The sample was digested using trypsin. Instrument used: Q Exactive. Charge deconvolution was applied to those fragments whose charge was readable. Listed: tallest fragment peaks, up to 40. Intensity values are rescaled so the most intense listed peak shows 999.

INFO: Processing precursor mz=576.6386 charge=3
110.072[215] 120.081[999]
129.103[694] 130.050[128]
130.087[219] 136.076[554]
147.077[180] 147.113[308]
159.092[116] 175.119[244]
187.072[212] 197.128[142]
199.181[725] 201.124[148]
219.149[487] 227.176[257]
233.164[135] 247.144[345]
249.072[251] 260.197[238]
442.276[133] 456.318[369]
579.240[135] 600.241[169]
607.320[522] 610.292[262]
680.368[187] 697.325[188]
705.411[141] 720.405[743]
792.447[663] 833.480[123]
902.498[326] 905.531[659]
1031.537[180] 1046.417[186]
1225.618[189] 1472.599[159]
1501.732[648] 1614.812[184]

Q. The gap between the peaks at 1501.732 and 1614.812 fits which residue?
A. The residue mass of leucine or isoleucine (L/I) is 113.084, which matches the gap of 113.080.

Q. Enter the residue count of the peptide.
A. Length: 15 residues.

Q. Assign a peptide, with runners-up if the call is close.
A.
- ILFEGHEGPYEPVLK, probability 0.99

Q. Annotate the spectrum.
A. imm(F) = 120.081 | a2 = 199.181 | y1-H2O = 129.103 | y13 = 1501.732 | imm(Y) = 136.076 | y4 = 456.318 | y8 = 902.498 | y1 = 147.113 | b2 = 227.176 | y2 = 260.197 | y1-NH3 = 130.087 | imm(H) = 110.072 | internal-EG = 187.072 | y11 = 1225.618 | y14 = 1614.812 | y9 = 1031.537 | internal-PV = 197.128

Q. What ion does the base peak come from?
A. The signal at m/z 120.081 corresponds to imm(F), namely the immonium ion of phenylalanine.